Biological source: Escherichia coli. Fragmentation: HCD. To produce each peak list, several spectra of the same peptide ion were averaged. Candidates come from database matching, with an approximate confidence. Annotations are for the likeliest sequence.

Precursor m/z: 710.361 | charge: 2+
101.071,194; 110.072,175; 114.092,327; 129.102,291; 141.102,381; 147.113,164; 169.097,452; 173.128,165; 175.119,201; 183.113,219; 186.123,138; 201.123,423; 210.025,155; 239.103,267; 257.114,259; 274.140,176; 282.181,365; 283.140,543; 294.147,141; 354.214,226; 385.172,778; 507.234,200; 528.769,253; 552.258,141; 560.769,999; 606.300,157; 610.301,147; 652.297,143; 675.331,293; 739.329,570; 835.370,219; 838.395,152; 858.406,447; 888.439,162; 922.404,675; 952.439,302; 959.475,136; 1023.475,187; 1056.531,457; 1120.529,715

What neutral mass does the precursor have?
The m/z less the proton mass (1.00728), all multiplied by 2, is 1418.707 Da.

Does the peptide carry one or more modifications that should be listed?
Yes, this peptide has oxidation on M12.

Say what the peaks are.
147.11 -> y1 +K, 294.15 -> y2 +M[+15.9949], 652.30 -> y5 +TEQ, 739.33 -> y6 +S, 838.40 -> y7 +V, 952.44 -> y8 +N, 1023.48 -> y9 +A, 1120.53 -> y10 +P, 560.77 -> y10^2+, 610.30 -> y11^2+ +V, 201.12 -> b2 +LS, 129.10 -> y1-18, 675.33 -> y6-64, 888.44 -> y8-64, 959.48 -> y9-64, 1056.53 -> y10-64, 528.77 -> y10-64^2+, 552.26 -> y10-17^2+, 183.11 -> b2-18, 282.18 -> b3-18, 173.13 -> a2, 283.14 -> internal-PAN, 101.07 -> Imm-Q

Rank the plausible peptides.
{"LSVPANVSTEQM[+15.9949]K": "99%"}

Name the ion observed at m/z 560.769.
mz=560.769; ion=y10^2+; description=the last 10 residues (PANVSTEQMK), charge 2+

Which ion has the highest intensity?
m/z 560.769 is assigned as y10^2+, that is, the last 10 residues (PANVSTEQMK), charge 2+.

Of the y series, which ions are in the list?
y1, y2, y5, y6, y7, y8, y9, y10 and y11.

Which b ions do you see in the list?
b2.